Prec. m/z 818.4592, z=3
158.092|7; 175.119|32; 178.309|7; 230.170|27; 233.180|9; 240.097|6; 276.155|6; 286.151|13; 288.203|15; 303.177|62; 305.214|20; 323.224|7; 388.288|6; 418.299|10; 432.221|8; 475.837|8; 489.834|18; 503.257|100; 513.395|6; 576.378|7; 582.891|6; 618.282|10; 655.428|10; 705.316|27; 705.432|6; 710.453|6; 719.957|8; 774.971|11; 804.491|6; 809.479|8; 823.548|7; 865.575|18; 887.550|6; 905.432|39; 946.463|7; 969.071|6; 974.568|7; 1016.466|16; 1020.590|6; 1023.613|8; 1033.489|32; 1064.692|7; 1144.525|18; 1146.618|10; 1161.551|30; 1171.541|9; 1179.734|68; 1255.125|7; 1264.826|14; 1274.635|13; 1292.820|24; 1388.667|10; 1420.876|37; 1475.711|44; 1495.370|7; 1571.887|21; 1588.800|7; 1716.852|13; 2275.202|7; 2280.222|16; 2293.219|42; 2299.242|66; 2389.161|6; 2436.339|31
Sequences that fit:
#1 (tmtpro)-K(tmtpro)QISNLQQSISDAEQR (confident, 99%)
PTMs: a TMTpro tag on the N-terminus and a TMTpro tag on K1
Elemental formula: C91[13C]14H179N27[15N]4O35
Calculated mass: 2452.3531 Da
Explained intensity: 62%
Bond coverage: 14 of 15
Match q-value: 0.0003
Source protein: Keratin, type II cytoskeletal 1 (KRT1, P04264)
Organism: Homo sapiens
Measured neutral mass: 2452.356 Da
Order taken from the database: S9-I10
Annotated peaks:
158.092|7 <y1-NH3>; 175.119|32 <y1>; 178.309|7 <unknown>; 230.170|27 <unknown>; 233.180|9 <unknown>; 240.097|6 <unknown>; 276.155|6 <unknown>; 286.151|13 <y2-NH3>; 288.203|15 <unknown>; 303.177|62 <y2>; 305.214|20 <intact tag>; 323.224|7 <unknown>; 388.288|6 <unknown>; 418.299|10 <unknown>; 432.221|8 <y3>; 475.837|8 <unknown>; 489.834|18 <b3++>; 503.257|100 <y4>; 513.395|6 <unknown>; 576.378|7 <unknown>; 582.891|6 <unknown>; 618.282|10 <y5>; 655.428|10 <unknown>; 705.316|27 <y6>; 705.432|6 <unknown>; 710.453|6 <unknown>; 719.957|8 <unknown>; 774.971|11 <b8++>; 804.491|6 <unknown>; 809.479|8 <b9-H2O++>; 823.548|7 <unknown>; 865.575|18 <b2>; 887.550|6 <unknown>; 905.432|39 <y8>; 946.463|7 <unknown>; 969.071|6 <unknown>; 974.568|7 <unknown>; 1016.466|16 <y9-NH3>; 1020.590|6 <unknown>; 1023.613|8 <unknown>; 1033.489|32 <y9>; 1064.692|7 <unknown>; 1144.525|18 <y10-NH3>; 1146.618|10 <unknown>; 1161.551|30 <y10>; 1171.541|9 <unknown>; 1179.734|68 <b5>; 1255.125|7 <unknown>; 1264.826|14 <a6>; 1274.635|13 <y11>; 1292.820|24 <b6>; 1388.667|10 <y12>; 1420.876|37 <b7>; 1475.711|44 <y13>; 1495.370|7 <unknown>; 1571.887|21 <unknown>; 1588.800|7 <y14>; 1716.852|13 <y15>; 2275.202|7 <unknown>; 2280.222|16 <unknown>; 2293.219|42 <unknown>; 2299.242|66 <unknown>; 2389.161|6 <unknown>; 2436.339|31 <unknown>

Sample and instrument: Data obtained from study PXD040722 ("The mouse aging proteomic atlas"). Origin (species): Mus musculus. Tissue pulverised in liquid nitrogen; whole-tissue lysate in Laemmli buffer or low-soluble fraction after SDS/water washes; S-Trap trypsin digestion, TMT16plex labelling, high-pH RP fractionation; nano-LC C18 on Orbitrap Fusion Lumos, positive DDA. The sample: strain: C57BL/6J; genotype: wild type; mixed in run: ages 6, 15, 24 and 30 months. enzyme=trypsin. The mass spectrometer was Orbitrap Fusion Lumos.